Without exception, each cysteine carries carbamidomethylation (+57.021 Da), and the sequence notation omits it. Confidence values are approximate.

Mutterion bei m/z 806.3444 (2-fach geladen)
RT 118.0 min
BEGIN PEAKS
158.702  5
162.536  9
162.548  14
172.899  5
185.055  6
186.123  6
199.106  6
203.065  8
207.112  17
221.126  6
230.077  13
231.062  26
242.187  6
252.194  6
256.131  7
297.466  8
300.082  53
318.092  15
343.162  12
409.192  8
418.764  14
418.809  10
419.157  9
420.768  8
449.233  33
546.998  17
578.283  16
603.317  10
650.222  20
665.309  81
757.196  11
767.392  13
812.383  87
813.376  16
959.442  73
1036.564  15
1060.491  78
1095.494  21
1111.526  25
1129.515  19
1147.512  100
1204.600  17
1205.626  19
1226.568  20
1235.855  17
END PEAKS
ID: DDSFSTFFSETGSGK (secure, 99%)
Modified residues: none | Chemical formula: C70H98N16O28 | Calculated mass: 1610.6736 Da | Mass error: +0.4 ppm | Matched intensity: 60% | Cleavages seen: 9 of 14 | Source protein: Tubulin alpha chain (LOC113107705, A0A6P6PYE0) | Location: 46-60 | Observed mass: 1610.674 Da
What each peak is:
BEGIN PEAKS
158.702  5 ?
162.536  9 ?
162.548  14 ?
172.899  5 ?
185.055  6 ?
186.123  6 y2-H2O
199.106  6 ?
203.065  8 a2
207.112  17 ?
221.126  6 ?
230.077  13 ?
231.062  26 b2
242.187  6 ?
252.194  6 ?
256.131  7 ?
297.466  8 ?
300.082  53 b3-H2O
318.092  15 b3
343.162  12 ?
409.192  8 ?
418.764  14 ?
418.809  10 ?
419.157  9 ?
420.768  8 ?
449.233  33 y5
546.998  17 ?
578.283  16 y6
603.317  10 ?
650.222  20 ?
665.309  81 y7
757.196  11 ?
767.392  13 ?
812.383  87 y8
813.376  16 ?
959.442  73 y9
1036.564  15 ?
1060.491  78 y10
1095.494  21 ?
1111.526  25 ?
1129.515  19 y11-H2O
1147.512  100 y11
1204.600  17 ?
1205.626  19 ?
1226.568  20 ?
1235.855  17 ?
END PEAKS

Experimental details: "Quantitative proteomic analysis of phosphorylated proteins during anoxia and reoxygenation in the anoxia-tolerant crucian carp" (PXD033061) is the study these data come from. Sampled organism(s): Carassius carassius. Brain tissue lysed, acetone-precipitated, reduced, alkylated and trypsin-digested; phosphopeptides enriched on TiO2; nano-LC C18 50 cm, 180 min gradient; Q Exactive data-dependent top-10 HCD, label-free quantitation. The protease used was trypsin. The measurements were made on Q Exactive.